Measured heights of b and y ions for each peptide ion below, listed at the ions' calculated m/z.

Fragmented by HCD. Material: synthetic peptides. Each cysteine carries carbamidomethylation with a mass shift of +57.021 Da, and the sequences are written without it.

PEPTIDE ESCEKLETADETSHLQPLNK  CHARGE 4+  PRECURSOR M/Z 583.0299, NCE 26
147.113: 6 (y1+)
217.082: 6 (b2+)
261.156: 10 (y2+)
425.251: 5 (y7++)
451.565: 7 (y12+++)
468.767: 7 (y8++)
471.293: 28 (y4+)
485.248: 8 (y13+++)
519.291: 22 (y9++)
583.812: 50 (y10++)
599.351: 4 (y5+)
608.655: 18 (y16+++)
641.325: 100 (y11++)
651.669: 14 (y17+++)
676.844: 61 (y12++)
705.013: 33 (y18+++)
712.435: 6 (y6+)
727.368: 63 (y13++)
734.023: 13 (y19+++)
791.889: 14 (y14++)
848.431: 5 (y15++)
849.494: 4 (y7+)
876.377: 2 (b7+)
936.526: 2 (y8+)

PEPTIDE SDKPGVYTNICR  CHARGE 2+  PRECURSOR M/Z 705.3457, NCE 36
175.119: 7 (y1+)
203.066: 2 (b2+)
331.161: 2 (b3+)
335.150: 3 (y2+)
428.214: 2 (b4+)
448.234: 2 (y3+)
540.269: 7 (y9++)
562.277: 4 (y4+)
604.316: 5 (y10++)
663.324: 12 (y5+)
826.388: 29 (y6+)
925.456: 9 (y7+)
982.477: 26 (y8+)
1079.530: 100 (y9+)

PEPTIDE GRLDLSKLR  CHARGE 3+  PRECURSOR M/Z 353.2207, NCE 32
175.119: 27 (y1+)
208.653: 2 (y3++)
214.130: 13 (b2+)
221.624: 2 (b4++)
252.169: 4 (y4++)
288.203: 37 (y2+)
308.711: 2 (y5++)
327.214: 7 (b3+)
416.298: 26 (y3+)
442.241: 100 (b4+)
503.330: 42 (y4+)
555.325: 10 (b5+)
616.414: 2 (y5+)
642.357: 2 (b6+)
731.441: 1 (y6+)
770.452: 1 (b7+)

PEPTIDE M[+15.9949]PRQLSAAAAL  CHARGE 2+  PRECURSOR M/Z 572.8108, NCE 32
132.102: 20 (y1+)
203.139: 35 (y2+)
274.176: 4 (y3+)
321.673: 4 (b5++)
345.213: 1 (y4+)
365.189: 18 (b6++)
400.708: 60 (b7++)
436.226: 100 (b8++)
471.745: 28 (b9++)
507.263: 2 (b10++)
529.255: 2 (b4+)
642.339: 7 (b5+)
729.371: 10 (b6+)
800.408: 46 (b7+)
871.445: 60 (b8+)
942.483: 57 (b9+)
1013.520: 15 (b10+)

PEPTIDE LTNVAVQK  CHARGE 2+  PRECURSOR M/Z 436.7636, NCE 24
147.113: 26 (y1+)
215.139: 36 (b2+)
275.171: 10 (y2+)
329.182: 7 (b3+)
374.240: 11 (y3+)
380.222: 7 (y7++)
428.250: 11 (b4+)
445.277: 32 (y4+)
499.287: 2 (b5+)
544.345: 18 (y5+)
658.388: 100 (y6+)
759.436: 46 (y7+)

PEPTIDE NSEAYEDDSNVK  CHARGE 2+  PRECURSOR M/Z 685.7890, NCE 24
147.113: 9 (y1+)
202.082: 65 (b2+)
331.125: 44 (b3+)
402.162: 58 (b4+)
447.256: 7 (y4+)
485.212: 4 (y8++)
562.283: 11 (y5+)
565.225: 13 (b5+)
585.251: 10 (y10++)
628.768: 12 (y11++)
694.268: 7 (b6+)
806.353: 68 (y7+)
969.416: 100 (y8+)
1040.453: 75 (y9+)
1169.496: 35 (y10+)
1224.465: 5 (b11+)

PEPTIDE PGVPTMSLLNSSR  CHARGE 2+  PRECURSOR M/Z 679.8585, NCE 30
155.081: 49 (b2+)
175.119: 2 (y1+)
254.150: 30 (b3+)
262.151: 1 (y2+)
349.183: 2 (y3+)
351.203: 2 (b4+)
452.250: 1 (b5+)
454.237: 1 (y8++)
463.226: 5 (y4+)
553.287: 35 (y10++)
576.310: 8 (y5+)
583.291: 1 (b6+)
602.821: 3 (y11++)
670.323: 1 (b7+)
689.394: 5 (y6+)
776.426: 15 (y7+)
896.491: 1 (b9+)
907.467: 15 (y8+)
1008.514: 13 (y9+)
1105.567: 100 (y10+)
1204.635: 2 (y11+)
1261.657: 6 (y12+)

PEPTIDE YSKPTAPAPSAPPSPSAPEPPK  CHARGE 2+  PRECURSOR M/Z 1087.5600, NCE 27
341.218: 70 (y3+)
379.198: 9 (b3+)
567.314: 20 (y5+)
648.335: 38 (b6+)
679.851: 5 (y14++)
725.372: 5 (b15++)
725.383: 5 (y7+)
763.896: 7 (y16++)
799.415: 5 (y17++)
816.425: 26 (b8+)
822.436: 10 (y8+)
898.465: 74 (y19++)
962.512: 22 (y20++)
1071.547: 25 (b11+)
1103.573: 63 (y11+)
1174.610: 9 (y12+)
1358.695: 46 (y14+)
1526.785: 100 (y16+)
1597.822: 10 (y17+)
1607.806: 16 (b17+)
1795.922: 18 (y19+)
1833.902: 32 (b19+)